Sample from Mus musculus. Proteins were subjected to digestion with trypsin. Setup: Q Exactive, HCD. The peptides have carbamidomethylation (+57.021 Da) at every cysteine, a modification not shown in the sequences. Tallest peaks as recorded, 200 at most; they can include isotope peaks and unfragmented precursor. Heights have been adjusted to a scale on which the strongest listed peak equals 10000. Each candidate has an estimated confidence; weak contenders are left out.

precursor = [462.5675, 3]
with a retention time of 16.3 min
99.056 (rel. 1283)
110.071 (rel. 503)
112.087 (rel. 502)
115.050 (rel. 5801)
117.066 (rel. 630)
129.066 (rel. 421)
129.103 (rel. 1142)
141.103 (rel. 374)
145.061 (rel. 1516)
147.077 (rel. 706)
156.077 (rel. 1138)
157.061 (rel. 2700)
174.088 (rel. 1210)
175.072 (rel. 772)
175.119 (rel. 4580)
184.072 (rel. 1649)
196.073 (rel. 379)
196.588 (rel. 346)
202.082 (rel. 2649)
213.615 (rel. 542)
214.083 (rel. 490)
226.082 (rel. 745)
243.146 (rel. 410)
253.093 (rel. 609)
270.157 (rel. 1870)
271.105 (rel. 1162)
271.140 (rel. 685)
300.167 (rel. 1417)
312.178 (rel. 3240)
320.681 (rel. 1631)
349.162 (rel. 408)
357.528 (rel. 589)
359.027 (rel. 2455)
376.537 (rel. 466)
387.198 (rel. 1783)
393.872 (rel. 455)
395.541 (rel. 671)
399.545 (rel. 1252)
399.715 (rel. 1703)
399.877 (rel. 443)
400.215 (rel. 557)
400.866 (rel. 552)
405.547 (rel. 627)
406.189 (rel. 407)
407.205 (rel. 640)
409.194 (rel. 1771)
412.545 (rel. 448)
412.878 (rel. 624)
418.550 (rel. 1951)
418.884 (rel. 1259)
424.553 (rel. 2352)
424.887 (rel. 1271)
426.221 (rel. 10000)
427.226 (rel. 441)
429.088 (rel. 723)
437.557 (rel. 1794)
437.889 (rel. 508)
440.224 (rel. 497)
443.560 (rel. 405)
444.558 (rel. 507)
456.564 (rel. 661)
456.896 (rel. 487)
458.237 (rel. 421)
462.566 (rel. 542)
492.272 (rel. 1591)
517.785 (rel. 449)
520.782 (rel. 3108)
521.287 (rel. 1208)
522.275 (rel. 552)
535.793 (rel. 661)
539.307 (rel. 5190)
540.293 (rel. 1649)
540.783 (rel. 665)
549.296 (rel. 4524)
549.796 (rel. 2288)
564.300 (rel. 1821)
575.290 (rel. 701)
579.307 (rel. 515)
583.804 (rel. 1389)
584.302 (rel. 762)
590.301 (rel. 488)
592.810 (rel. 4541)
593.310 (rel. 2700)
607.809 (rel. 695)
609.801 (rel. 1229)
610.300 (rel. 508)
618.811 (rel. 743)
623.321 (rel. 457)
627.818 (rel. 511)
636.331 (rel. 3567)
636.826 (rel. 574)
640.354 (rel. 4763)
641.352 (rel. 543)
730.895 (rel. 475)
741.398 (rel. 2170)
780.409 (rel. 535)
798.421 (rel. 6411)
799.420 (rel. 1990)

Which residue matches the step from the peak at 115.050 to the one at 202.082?
The peaks are 87.032 apart, matching serine (S) with residue mass 87.032.

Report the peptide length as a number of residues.
It contains 13 residues.

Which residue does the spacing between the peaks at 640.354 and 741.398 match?
The gap amounts to 101.044; the matching residue is threonine (T) at residue mass 101.048.

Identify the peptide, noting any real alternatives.
GGSSGK[GG]GTTLNHR
Posterior probability: 0.99

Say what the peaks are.
110.071 = immonium H | 112.087 = immonium R-NH3 | 115.050 = b2 | 117.066 = GS-CO internal | 145.061 = GS internal | 147.077 = SS-CO internal | 157.061 = SS-H2O internal | 174.088 = a3 | 175.072 = SS internal | 175.119 = y1 | 184.072 = b3-H2O | 202.082 = b3 | 213.615 = y3(2+) | 270.157 = y4(2+) | 271.105 = b4-H2O | 300.167 = GK[GG] internal | 312.178 = y2 | 320.681 = y5(2+) | 387.198 = SGK[GG] internal | 395.541 = y10(3+) | 399.715 = y7(2+) | 400.215 = y7(2+) isotope | 409.194 = y3-NH3 | 424.553 = y11(3+) | 424.887 = y11(3+) isotope | 426.221 = y3 | 427.226 = y3 isotope | 443.560 = y12(3+) | 456.564 = precursor-H2O(3+) | 456.896 = precursor-H2O(3+) isotope | 458.237 = GK[GG]GT internal | 462.566 = precursor(3+) | 520.782 = y8(2+) | 521.287 = y8(2+) isotope | 522.275 = y4-NH3 | 539.307 = y4 | 540.293 = y9-H2O(2+) | 540.783 = y9-NH3(2+) | 549.296 = y9(2+) | 549.796 = y9(2+) isotope | 583.804 = y10-H2O(2+) | 584.302 = y10-H2O(2+) isotope | 592.810 = y10(2+) | 593.310 = y10(2+) isotope | 623.321 = y5-NH3 | 627.818 = y11-NH3(2+) | 636.331 = y11(2+) | 640.354 = y5 | 641.352 = y5 isotope | 741.398 = y6 | 780.409 = y7-H2O | 798.421 = y7 | 799.420 = y7 isotope